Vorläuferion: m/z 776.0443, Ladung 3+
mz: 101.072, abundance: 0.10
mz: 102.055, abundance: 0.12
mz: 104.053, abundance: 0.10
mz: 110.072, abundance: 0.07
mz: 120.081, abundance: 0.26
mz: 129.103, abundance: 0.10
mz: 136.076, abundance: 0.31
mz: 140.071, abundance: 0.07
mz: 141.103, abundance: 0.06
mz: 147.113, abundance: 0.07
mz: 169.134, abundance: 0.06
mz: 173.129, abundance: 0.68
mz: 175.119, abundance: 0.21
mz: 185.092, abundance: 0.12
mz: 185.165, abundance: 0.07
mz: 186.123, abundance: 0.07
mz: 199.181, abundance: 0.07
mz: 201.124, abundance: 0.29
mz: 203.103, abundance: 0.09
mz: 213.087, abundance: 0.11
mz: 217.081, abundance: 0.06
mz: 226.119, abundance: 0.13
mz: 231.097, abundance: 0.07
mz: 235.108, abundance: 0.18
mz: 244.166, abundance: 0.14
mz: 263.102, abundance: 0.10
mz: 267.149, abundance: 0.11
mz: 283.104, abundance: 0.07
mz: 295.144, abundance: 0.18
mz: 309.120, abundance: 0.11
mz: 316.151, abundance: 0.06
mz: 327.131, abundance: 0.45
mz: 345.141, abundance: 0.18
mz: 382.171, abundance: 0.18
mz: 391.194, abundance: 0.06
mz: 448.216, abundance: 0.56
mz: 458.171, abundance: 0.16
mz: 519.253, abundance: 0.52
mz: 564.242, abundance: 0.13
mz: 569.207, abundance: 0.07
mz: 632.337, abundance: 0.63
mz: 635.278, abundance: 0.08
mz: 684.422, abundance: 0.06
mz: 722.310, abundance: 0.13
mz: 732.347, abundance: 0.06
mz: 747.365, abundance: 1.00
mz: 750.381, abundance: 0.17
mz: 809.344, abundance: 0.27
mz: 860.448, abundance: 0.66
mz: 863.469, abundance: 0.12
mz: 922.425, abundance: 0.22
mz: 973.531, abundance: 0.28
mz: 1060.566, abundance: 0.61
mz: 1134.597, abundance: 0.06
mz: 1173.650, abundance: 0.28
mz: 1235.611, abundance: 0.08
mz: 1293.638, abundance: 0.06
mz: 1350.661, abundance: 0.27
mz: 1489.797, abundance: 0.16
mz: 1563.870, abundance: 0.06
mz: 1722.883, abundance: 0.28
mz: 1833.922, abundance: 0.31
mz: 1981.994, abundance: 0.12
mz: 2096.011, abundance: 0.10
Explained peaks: 747.37 = y7 | 173.13 = int. LS-CO | 860.45 = y8 | 632.34 = y6 | 1060.57 = y10 | 448.22 = y4 | 519.25 = y5 | 327.13 = b3-H2O | 1833.92 = y16-NH3 | 201.12 = int. LS | 1173.65 = y11 | 973.53 = y9 | 1722.88 = y15 | 120.08 = imm. F | 175.12 = y1 | 345.14 = b3 | 458.17 = b4-H2O | 102.06 = a1 | 1981.99 = y17 | 213.09 = b2-H2O | 101.07 = imm. Q | 104.05 = imm. M | 203.10 = a2 | 231.10 = b2 | 391.19 = y3 | 217.08 = int. SE
Best hit: ETNMQC(cam)FGK(cam)LSLIDLAGSER
Probability: 0.70

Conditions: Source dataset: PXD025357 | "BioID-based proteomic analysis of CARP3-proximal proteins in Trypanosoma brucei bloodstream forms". The sample was taken from Trypanosoma brucei. Conditions of this sample: material: cells; time: bloodstream form. Protease used: trypsin. Instrument of acquisition: Q Exactive. These are deconvoluted peaks, so an ion of higher charge, the precursor included, can appear at its 1+ m/z.